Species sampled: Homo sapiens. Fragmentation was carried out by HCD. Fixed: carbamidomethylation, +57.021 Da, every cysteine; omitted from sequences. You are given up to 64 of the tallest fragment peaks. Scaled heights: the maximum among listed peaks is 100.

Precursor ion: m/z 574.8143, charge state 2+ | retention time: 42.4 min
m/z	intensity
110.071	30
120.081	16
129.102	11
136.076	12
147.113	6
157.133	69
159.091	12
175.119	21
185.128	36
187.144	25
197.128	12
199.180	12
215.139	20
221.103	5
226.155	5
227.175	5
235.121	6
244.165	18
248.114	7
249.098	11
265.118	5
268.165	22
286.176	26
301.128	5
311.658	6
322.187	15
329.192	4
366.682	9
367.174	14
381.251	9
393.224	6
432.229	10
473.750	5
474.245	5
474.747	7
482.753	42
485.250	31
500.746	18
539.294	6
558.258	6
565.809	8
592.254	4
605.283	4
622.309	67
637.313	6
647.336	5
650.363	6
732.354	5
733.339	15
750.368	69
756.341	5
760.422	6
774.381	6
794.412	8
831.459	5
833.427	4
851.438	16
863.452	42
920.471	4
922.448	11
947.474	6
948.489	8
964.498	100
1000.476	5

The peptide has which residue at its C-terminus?
It is arginine (R).

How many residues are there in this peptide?
9 residues.

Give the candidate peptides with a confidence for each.
AITLQHYFR
Probability: 99%

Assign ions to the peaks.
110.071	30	imm(H)
120.081	16	imm(F)
129.102	11	n/a
136.076	12	imm(Y)
147.113	6	n/a
157.133	69	a2
159.091	12	n/a
175.119	21	y1
185.128	36	b2
187.144	25	internal IT-CO
197.128	12	internal IT-H2O
199.180	12	n/a
215.139	20	internal IT
221.103	5	n/a
226.155	5	n/a
227.175	5	n/a
235.121	6	n/a
244.165	18	n/a
248.114	7	n/a
249.098	11	n/a
265.118	5	n/a
268.165	22	b3-H2O
286.176	26	b3
301.128	5	internal HY
311.658	6	y4 2+
322.187	15	y2
329.192	4	n/a
366.682	9	n/a
367.174	14	y5-NH3 2+
381.251	9	b4-H2O
393.224	6	n/a
432.229	10	y6 2+
473.750	5	y7-H2O 2+
474.245	5	y7-NH3 2+
474.747	7	n/a
482.753	42	y7 2+
485.250	31	y3
500.746	18	n/a
539.294	6	y8 2+
558.258	6	n/a
565.809	8	p-H2O 2+
592.254	4	n/a
605.283	4	y4-NH3
622.309	67	y4
637.313	6	n/a
647.336	5	n/a
650.363	6	n/a
732.354	5	n/a
733.339	15	y5-NH3
750.368	69	y5
756.341	5	n/a
760.422	6	n/a
774.381	6	n/a
794.412	8	n/a
831.459	5	n/a
833.427	4	n/a
851.438	16	n/a
863.452	42	y6
920.471	4	n/a
922.448	11	n/a
947.474	6	y7-NH3
948.489	8	n/a
964.498	100	y7
1000.476	5	n/a

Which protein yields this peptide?
Abnormal spindle-like microcephaly-associated protein (ASPM, Q8IZT6), residues 2863 to 2871.

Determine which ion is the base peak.
For m/z 964.498, the assignment is y7: the last 7 residues (TLQHYFR), charge 1+.

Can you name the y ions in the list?
y1, y2, y3, y4, y5, y6, y7 and y8.

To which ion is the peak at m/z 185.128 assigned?
m/z 185.128 is labelled b2, which refers to the first 2 residues (AI), charge 1+.